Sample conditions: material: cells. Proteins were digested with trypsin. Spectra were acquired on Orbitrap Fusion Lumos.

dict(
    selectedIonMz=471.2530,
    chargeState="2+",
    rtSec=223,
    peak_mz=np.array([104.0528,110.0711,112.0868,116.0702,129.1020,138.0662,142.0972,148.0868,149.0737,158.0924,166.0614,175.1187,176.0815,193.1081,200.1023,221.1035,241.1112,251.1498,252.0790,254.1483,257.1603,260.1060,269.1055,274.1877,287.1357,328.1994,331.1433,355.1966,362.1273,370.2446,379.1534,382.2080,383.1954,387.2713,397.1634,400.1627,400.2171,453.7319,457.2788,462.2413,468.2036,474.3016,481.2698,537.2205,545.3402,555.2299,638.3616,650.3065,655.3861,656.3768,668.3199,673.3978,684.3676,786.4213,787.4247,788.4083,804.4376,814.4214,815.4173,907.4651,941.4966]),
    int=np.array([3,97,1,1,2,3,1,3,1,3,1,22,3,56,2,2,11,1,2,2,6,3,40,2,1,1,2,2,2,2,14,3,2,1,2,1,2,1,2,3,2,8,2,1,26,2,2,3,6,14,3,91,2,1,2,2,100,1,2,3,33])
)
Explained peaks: {"y1": 175.1187, "y2": 274.1877, "y3": 387.2713, "y4": 474.3016, "y5": 545.3402, "y6": 673.3978, "y7": 804.4376, "b2": 269.1055, "b3": 397.1634, "b4": 468.2036, "b5": 555.2299, "b6": 668.3199, "y1-NH3": 158.0924, "y2-NH3": 257.1603, "y3-NH3": 370.2446, "y4-NH3": 457.2788, "y6-H2O": 655.3861, "y6-NH3": 656.3768, "y6-H2O++": 328.1994, "y7-H2O": 786.4213, "b3-H2O": 379.1534, "b5-H2O": 537.2205, "b6-H2O": 650.3065, "a2": 241.1112, "precursor-H2O++": 462.2413, "precursor": 941.4966, "internal QA": 200.1023, "internal MQ": 260.1060, "internal QAS": 287.1357, "internal MQA": 331.1433, "internal QASL": 400.2171, "immonium M": 104.0528, "immonium H": 110.0711, "immonium R-NH3": 112.0868}
Leading candidate: HMQASLVR
Certainty: 99%
Formula: C39H68N14O11S | Calculated monoisotopic mass: 940.4913 Da | Precursor mass error: +0.2 ppm | Matched intensity: 83% | Cleavages seen: 7 of 7 | Neutral mass: 940.491 Da | Residues whose order the peaks leave open: none